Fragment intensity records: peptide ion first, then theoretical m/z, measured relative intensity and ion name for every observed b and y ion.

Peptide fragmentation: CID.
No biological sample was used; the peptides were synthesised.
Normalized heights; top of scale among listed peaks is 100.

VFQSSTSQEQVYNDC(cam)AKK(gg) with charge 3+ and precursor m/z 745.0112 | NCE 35
	247.144	12 b2+
	261.156	8 y1+
	368.176	2 y5++
	375.203	10 b3+
	389.251	3 y2+
	425.198	2 y6++
	460.288	2 y3+
	462.235	5 b4+
	506.729	13 y7++
	549.267	3 b5+
	556.264	5 y8++
	620.318	17 y4+
	650.314	2 b6+
	684.814	4 y10++
	735.345	25 y5+
	748.844	1 y11++
	792.360	24 y12++
	842.883	24 y13++
	849.388	10 y6+
	865.405	2 b8+
	886.399	28 y14++
	929.915	75 y15++
	993.945	54 y16++
	994.448	100 b9+
	1012.452	10 y7+
	1067.479	7 y17++
	1111.520	2 y8+
	1122.506	2 b10+
	1221.575	4 b11+
	1239.579	1 y9+

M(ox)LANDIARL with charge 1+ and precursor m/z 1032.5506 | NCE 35
	359.240	8 y3+
	472.324	100 y4+
	561.234	5 b5+
	587.351	3 y5+
	674.318	2 b6+
	701.394	4 y6+
	772.431	6 y7+
	885.515	14 y8+
	901.456	22 b8+

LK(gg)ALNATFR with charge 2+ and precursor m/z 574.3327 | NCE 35
	175.119	2 y1+
	270.679	21 b4++
	322.187	5 y2+
	356.229	16 b2+
	423.235	7 y3+
	427.266	13 b3+
	487.277	1 b8++
	494.272	9 y4+
	517.791	37 y8++
	540.350	8 b4+
	608.315	19 y5+
	654.393	3 b5+
	721.399	28 y6+
	725.430	4 b6+
	792.436	100 y7+
	826.478	3 b7+
	973.547	3 b8+

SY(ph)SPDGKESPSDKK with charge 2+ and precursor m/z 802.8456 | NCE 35
	275.208	46 y2+
	331.069	10 b2+
	418.101	57 b3+
	515.154	9 b4+
	564.716	9 b10++
	574.320	31 y5+
	594.299	16 y11++
	630.181	49 b5+
	637.815	22 y12++
	661.352	18 y6+
	665.745	6 b12++
	729.793	14 b13++
	759.330	8 y13++
	790.394	6 y7+
	815.297	10 b7+
	944.340	7 b8+
	975.511	100 y9+
	1031.372	9 b9+
	1128.425	16 b10+
	1187.590	56 y11+
	1330.484	82 b12+
	1458.578	7 b13+

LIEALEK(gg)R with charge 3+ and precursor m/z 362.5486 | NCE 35
	175.119	4 y1+
	209.132	3 y2++
	227.175	23 b2+
	273.653	2 y3++
	330.195	9 y4++
	365.714	4 y5++
	417.257	10 y2+
	427.255	4 b4+
	430.235	100 y6++
	486.777	51 y7++
	540.339	2 b5+
	546.299	8 y3+
	659.383	3 y4+
	730.421	1 y5+

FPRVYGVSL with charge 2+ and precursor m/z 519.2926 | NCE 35
	219.134	71 y2+
	250.653	1 b4++
	318.202	1 y3+
	375.224	2 y4+
	401.230	2 b3+
	410.229	7 b7++
	445.758	8 y8++
	453.745	56 b8++
	500.298	6 b4+
	538.287	3 y5+
	663.361	8 b5+
	720.383	5 b6+
	793.457	3 y7+
	819.451	100 b7+
	890.509	3 y8+
	906.483	13 b8+

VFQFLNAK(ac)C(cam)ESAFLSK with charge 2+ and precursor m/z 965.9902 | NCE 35
	347.229	20 y3+
	375.203	10 b3+
	471.223	3 y8++
	494.297	29 y4+
	522.271	8 b4+
	565.334	22 y5+
	635.355	29 b5+
	640.311	3 b10++
	648.816	1 y11++
	652.366	23 y6+
	705.358	3 y12++
	749.398	10 b6+
	778.893	8 y13++
	781.409	19 y7+
	792.879	17 b13++
	820.435	25 b7+
	842.922	33 y14++
	849.421	2 b14++
	892.937	36 b15++
	916.456	7 y15++
	941.440	55 y8+
	990.541	20 b8+
	1111.545	65 y9+
	1150.571	7 b9+
	1182.582	41 y10+
	1279.614	20 b10+
	1296.625	100 y11+
	1366.646	12 b11+
	1409.709	33 y12+
	1437.683	19 b12+
	1556.778	21 y13+
	1584.752	30 b13+
	1684.836	1 y14+
	1697.836	28 b14+
	1784.868	9 b15+